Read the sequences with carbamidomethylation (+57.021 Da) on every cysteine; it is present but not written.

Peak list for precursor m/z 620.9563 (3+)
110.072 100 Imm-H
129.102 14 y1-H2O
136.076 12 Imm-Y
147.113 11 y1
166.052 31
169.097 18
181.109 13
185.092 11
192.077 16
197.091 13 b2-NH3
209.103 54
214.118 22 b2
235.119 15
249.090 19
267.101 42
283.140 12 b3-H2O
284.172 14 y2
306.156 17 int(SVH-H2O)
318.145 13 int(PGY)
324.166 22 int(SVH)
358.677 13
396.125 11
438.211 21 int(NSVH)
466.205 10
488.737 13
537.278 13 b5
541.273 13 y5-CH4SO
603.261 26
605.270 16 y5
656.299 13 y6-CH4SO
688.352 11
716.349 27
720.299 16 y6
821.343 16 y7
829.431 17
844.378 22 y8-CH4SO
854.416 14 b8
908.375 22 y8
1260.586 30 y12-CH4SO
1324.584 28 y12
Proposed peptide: VNSVHPGYVSTDM[Oxidation]SSHK - confident, 99%
Theoretical neutral mass: 1859.8472 Da | Precursor error: -0.1 ppm | Backbone bonds with an ion: 9 of 16 | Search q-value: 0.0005 | Order taken from the database: V1-N2, S3-H5, P6-Y8, M13-S15

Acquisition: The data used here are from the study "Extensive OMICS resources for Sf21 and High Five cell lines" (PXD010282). Organisms in this study: Spodoptera frugiperda and Trichoplusia ni. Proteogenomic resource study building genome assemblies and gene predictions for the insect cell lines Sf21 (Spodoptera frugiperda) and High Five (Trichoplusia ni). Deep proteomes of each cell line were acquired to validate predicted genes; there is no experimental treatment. Experimental condition: strain: Sf21; material: cells; extract: tryptic peptides, high pH reversed-phase prefractionated; method: MaxQuant Andromeda peak list, HCD FTMS. Protease used: trypsin. Fragments with a clear isotope pattern were recalculated as singly charged ions.